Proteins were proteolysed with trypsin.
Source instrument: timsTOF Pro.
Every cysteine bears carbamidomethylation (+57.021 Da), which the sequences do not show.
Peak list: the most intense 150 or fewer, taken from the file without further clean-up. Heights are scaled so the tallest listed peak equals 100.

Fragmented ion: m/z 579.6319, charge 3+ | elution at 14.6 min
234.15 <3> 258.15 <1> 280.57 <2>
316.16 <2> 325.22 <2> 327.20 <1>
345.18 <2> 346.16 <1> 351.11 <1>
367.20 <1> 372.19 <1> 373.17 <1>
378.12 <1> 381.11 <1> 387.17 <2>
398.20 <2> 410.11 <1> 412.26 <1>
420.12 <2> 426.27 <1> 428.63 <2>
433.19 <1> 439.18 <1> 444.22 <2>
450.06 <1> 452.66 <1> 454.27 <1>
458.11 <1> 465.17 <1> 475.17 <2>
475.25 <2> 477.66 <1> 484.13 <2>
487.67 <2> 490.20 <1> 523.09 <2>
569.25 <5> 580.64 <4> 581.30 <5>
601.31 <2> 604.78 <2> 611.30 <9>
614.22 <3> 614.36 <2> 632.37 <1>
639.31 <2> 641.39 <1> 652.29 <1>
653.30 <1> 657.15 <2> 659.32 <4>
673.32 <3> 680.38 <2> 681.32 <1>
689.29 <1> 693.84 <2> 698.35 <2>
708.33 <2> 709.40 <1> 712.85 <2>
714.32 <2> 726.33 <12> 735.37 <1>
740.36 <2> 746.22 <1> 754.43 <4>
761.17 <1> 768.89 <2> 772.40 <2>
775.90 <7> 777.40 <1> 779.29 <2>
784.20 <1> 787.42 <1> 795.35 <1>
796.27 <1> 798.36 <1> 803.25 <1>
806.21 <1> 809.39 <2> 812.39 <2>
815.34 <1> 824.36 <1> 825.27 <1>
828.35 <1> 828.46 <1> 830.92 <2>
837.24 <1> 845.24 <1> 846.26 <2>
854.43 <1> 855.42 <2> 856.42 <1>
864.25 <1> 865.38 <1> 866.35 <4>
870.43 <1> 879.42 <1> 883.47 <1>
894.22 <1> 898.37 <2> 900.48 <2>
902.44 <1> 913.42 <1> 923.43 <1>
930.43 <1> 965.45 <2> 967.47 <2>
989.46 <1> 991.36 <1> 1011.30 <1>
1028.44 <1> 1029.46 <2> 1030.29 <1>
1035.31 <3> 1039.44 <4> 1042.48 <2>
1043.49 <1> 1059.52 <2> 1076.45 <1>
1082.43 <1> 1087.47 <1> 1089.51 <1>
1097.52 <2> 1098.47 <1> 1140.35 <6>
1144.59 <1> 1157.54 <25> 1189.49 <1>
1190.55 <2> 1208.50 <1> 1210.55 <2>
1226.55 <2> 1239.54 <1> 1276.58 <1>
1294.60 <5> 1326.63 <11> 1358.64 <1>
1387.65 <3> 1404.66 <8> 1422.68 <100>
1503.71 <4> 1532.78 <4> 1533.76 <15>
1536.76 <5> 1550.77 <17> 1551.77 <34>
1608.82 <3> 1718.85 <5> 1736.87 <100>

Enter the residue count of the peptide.
Peptide length = 15 residues.

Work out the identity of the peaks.
234.15 [y2], 345.18 [y3-H2O], 346.16 [y3-NH3], 372.19 [internal NEK], 373.17 [internal EKD], 412.26 [b4], 454.27 [internal KPVE], 604.78 [y10-H2O++], 611.30 [y5], 708.33 [y6-H2O], 726.33 [y6], 775.90 [y13++], 854.43 [y7], 965.45 [y8-H2O], 1226.55 [y10], 1404.66 [y12-H2O], 1422.68 [y12], 1550.77 [y13], 1736.87 [prec]

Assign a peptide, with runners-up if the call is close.
SVKPVENEKDTFESK (near certain)

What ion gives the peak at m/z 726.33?
You are looking at y6 at m/z 726.33, which corresponds to the last 6 residues (DTFESK), charge 1+.

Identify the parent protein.
Peptidase M1 membrane alanine aminopeptidase domain-containing protein (SAMN05444388_104142, A0A1M5MDU4), residues 711 to 725.

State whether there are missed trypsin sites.
The chain stayed uncut after K9, which makes 1.

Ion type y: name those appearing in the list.
y2, y5, y6, y7, y10, y12 and y13.